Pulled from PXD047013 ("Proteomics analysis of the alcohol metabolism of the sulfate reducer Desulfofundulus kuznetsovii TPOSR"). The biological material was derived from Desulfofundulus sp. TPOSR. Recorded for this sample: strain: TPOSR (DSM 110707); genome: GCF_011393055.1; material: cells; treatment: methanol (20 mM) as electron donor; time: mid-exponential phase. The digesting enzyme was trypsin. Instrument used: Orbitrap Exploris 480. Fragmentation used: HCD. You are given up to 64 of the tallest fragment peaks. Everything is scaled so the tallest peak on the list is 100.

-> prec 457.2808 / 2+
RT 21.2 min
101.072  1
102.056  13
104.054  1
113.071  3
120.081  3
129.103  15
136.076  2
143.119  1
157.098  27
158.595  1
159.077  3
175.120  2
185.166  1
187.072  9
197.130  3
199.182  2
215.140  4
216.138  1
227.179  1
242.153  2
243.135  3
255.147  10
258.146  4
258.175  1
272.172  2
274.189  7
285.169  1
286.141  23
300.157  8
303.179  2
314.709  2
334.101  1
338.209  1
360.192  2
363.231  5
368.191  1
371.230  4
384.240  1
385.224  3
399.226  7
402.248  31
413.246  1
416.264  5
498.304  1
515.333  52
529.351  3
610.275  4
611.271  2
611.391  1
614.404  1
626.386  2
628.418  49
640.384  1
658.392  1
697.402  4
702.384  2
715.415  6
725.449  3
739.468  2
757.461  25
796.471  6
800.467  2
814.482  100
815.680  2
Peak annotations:
ion	m/z
Imm-Q	101.072
Imm-E	102.056
a2	129.103
b2	157.098
GE-CO internal	159.077
GE internal	187.072
LI-CO internal	199.182
EL-CO internal	215.140
LI internal	227.179
IQ internal	242.153
EL internal	243.135
a3	258.146
y2	274.189
QR internal	285.169
b3	286.141
GEL internal	300.157
y5^2	314.709
a4	371.230
y3-H2O	384.240
y3-NH3	385.224
b4	399.226
y3	402.248
y4-NH3	498.304
y4	515.333
y5-NH3	611.391
y5	628.418
y6	757.461
b7	796.471
y7	814.482
Leading candidate: VGELIQRV
Match confidence: 99%
Error: +8.5 ppm | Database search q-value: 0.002 | Neutral mass: 912.547 Da | Stretches of unproven order: none